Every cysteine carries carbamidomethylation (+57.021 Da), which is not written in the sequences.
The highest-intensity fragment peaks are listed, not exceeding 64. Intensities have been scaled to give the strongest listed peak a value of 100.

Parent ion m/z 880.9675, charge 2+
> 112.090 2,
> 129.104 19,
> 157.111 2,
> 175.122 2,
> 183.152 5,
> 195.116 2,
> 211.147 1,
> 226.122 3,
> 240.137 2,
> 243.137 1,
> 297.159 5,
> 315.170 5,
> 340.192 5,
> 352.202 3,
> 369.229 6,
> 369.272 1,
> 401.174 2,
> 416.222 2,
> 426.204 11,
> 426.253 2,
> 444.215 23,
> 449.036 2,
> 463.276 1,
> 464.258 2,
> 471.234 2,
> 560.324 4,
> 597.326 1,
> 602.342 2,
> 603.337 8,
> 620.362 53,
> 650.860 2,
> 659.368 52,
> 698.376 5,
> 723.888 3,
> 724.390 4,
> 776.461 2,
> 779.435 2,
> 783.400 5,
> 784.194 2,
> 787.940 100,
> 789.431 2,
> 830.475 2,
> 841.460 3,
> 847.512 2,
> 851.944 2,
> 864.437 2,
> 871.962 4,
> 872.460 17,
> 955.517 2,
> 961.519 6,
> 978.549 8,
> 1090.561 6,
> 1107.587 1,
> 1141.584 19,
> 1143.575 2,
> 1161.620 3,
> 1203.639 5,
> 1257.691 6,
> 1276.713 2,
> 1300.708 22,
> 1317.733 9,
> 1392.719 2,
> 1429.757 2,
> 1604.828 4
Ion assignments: 175.122 (y1 +R), 369.229 (y3 +PP), 426.253 (y4 +G), 620.362 (y6 +PP), 776.461 (y7 +R), 847.512 (y8 +A), 978.549 (y9 +M), 1107.587 (y10 +E), 1317.733 (y12 +PL), 659.368 (y12++), 723.888 (y13++ +E), 787.940 (y14++ +K), 315.170 (b3 +ADK), 444.215 (b4 +E), 783.400 (b7 +PLE), 1141.584 (b10 +MAR), 1392.719 (b13 +PPG), 157.111 (y1-H2O), 352.202 (y3-NH3), 603.337 (y6-NH3), 830.475 (y8-NH3), 961.519 (y9-NH3), 1090.561 (y10-NH3), 1203.639 (y11-NH3), 1300.708 (y12-NH3), 650.860 (y12-NH3++), 1429.757 (y13-NH3), 779.435 (y14-NH3++), 297.159 (b3-H2O), 426.204 (b4-H2O), 416.222 (a4), 871.962 (prec-H2O++), 872.460 (prec-NH3++), 183.152 (int(PL-CO)), 195.116 (int(PP)), 211.147 (int(PL)), 243.137 (int(LE)), 340.192 (int(EPL)), 471.234 (int(PLEM)), 698.376 (int(PLEMAR)), 112.090 (immonium R-NH3), 724.390 (y13++ isotope)
Peptide call: ADKEPLEMARPPGPPR
Est. probability: 99%
PTMs: none | Chemical formula: C76H125N23O23S | Calculated monoisotopic mass: 1759.9039 Da | Error: +9.4 ppm | Cleavages seen: 11 of 15

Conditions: The sample originates from Homo sapiens. The protein sample was treated with trypsin for digestion. Fragmentation | HCD.